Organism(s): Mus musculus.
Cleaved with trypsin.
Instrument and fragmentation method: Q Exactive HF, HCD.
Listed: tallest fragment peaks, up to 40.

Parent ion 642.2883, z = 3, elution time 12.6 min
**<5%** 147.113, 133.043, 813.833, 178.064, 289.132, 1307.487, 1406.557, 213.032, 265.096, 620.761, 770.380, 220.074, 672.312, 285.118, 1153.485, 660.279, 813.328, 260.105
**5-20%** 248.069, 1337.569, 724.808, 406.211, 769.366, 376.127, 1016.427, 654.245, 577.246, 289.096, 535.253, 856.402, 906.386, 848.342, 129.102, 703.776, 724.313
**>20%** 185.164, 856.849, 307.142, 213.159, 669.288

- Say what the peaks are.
  y1 +K 147.11, y2 +C(+57.02) 307.14, y3 +V 406.21, y4 +E 535.25, y5 +H 672.31, y6 +P 769.37, y7 +S 856.40, y8 +C(+57.02) 1016.43, y9 +H 1153.49, y9^2 577.25, y10^2 +S 620.76, y11 +P 1337.57, y11^2 669.29, y13^2 +C(+57.02)Q 813.33, y14^2 +S 856.85, y15^2 +V 906.39, b2 +LV 213.16, y1-18 129.10, y2-18 289.13, y11-18^2 660.28, y12-18^2 724.31, y12-17^2 724.81, y14-17^2 848.34, a2 185.16, SC(+57.02)-28 internal 220.07, SC(+57.02) internal 248.07, VC(+57.02) internal 260.11, C(+57.02)Q internal 289.10, SC(+57.02)Q internal 376.13, immonium C(cam) 133.04, y13^2 M+1 813.83

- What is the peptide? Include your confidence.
  LVSC(+57.02)QPSHC(+57.02)SPHEVC(+57.02)K
Confidence: 0.99
Competing matches: n/a

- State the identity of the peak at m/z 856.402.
  m/z 856.402 is labelled y7, which refers to the last 7 residues (SPHEVCK), charge 1+.

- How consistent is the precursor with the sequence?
  Calculated m/z: 642.2869; error: +2.1 ppm.